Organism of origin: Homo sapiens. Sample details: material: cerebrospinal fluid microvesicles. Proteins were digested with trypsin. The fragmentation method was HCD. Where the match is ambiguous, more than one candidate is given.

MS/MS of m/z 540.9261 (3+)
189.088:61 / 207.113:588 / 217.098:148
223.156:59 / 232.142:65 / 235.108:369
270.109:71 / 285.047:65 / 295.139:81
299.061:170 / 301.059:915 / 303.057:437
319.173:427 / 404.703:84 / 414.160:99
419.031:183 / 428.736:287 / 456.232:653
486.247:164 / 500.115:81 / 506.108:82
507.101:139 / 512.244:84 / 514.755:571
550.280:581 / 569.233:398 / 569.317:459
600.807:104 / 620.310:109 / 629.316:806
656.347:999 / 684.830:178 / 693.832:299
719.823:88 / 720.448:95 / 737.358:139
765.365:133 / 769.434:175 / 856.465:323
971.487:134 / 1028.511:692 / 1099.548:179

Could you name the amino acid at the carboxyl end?
Arginine [R].

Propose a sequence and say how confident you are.
FSEGTAGDSLSLHSGR (prob. 0.99)

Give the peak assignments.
[(232.14, "y2"), (319.17, "y3"), (456.23, "y4"), (569.32, "y5"), (656.35, "y6"), (769.43, "y7"), (856.47, "y8"), (428.74, "y8++"), (971.49, "y9"), (486.25, "y9++"), (1028.51, "y10"), (514.76, "y10++"), (1099.55, "y11"), (550.28, "y11++"), (600.81, "y12++"), (629.32, "y13++"), (693.83, "y14++"), (737.36, "y15++"), (235.11, "b2"), (620.31, "y13-H2O++"), (684.83, "y14-H2O++"), (217.10, "b2-H2O"), (207.11, "a2")]

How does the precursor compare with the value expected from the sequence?
Calculated m/z 540.9253 implies an error of +1.5 ppm.

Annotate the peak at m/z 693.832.
Peak m/z 693.832 -> y14++: the last 14 residues (EGTAGDSLSLHSGR), charge 2+.

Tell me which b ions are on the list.
b2.